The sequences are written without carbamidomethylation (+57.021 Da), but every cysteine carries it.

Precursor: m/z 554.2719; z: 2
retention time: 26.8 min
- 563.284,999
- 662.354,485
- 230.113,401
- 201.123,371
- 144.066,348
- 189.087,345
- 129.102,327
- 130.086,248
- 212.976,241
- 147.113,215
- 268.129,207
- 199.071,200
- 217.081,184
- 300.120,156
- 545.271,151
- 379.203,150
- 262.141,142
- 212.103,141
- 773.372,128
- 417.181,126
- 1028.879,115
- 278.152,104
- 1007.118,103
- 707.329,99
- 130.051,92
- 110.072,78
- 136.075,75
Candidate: DTTQVPSTMK (secure)
Elemental formula: C45H78N12O18S
Cleavages seen: 6 of 9
Organism: Escherichia coli
Neutral mass: 1106.529 Da
Order not shown by the fragments: D1-T2, T3-Q4, P6-S7
Fragment annotation:
- 563.284,999 (y5)
- 662.354,485 (y6)
- 230.113,401 (int. TQ)
- 201.123,371 (n/a)
- 144.066,348 (n/a)
- 189.087,345 (a2)
- 129.102,327 (y1-H2O)
- 130.086,248 (y1-NH3)
- 212.976,241 (n/a)
- 147.113,215 (y1)
- 268.129,207 (n/a)
- 199.071,200 (b2-H2O)
- 217.081,184 (b2)
- 300.120,156 (b3-H2O)
- 545.271,151 (precursor-H2O^2)
- 379.203,150 (y3)
- 262.141,142 (n/a)
- 212.103,141 (int. TQ-H2O)
- 773.372,128 (y7-NH3)
- 417.181,126 (int. PSTM)
- 1028.879,115 (n/a)
- 278.152,104 (y2)
- 1007.118,103 (n/a)
- 707.329,99 (n/a)
- 130.051,92 (n/a)
- 110.072,78 (n/a)
- 136.075,75 (n/a)

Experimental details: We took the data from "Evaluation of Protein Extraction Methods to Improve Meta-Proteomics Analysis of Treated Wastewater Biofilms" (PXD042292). The sample was digested using trypsin. The mass spectrometer was Q Exactive HF.